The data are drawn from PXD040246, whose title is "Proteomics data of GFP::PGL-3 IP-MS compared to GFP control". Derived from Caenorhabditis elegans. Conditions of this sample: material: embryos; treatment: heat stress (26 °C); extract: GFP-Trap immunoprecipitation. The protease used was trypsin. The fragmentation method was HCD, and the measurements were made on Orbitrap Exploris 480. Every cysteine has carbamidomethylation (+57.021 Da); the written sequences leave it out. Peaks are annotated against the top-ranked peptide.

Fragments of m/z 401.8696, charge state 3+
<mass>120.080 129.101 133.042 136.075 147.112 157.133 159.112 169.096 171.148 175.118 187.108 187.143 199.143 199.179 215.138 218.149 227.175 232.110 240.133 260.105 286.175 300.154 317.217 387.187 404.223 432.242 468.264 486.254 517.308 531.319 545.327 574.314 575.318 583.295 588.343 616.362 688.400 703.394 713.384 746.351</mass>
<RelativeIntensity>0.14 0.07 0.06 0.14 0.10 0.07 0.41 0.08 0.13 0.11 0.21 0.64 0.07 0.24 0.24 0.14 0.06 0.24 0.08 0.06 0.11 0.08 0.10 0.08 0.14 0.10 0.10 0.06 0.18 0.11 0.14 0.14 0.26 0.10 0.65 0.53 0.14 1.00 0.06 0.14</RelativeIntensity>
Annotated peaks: 133.042 is a1 | 136.075 is imm. Y | 175.118 is y1 | 232.110 is a2 | 260.105 is b2 | 468.264 is y4 | 583.295 is y5 | 746.351 is y6
Rank 1: CVVVYDGVHR
How sure: 0.90
Elemental formula: C52H82N16O15S
Share of listed intensity explained: 13%
Bond coverage: 5 of 9
Precursor neutral mass: 1202.587 Da
Order not shown by the fragments: C1-V2, G7-H9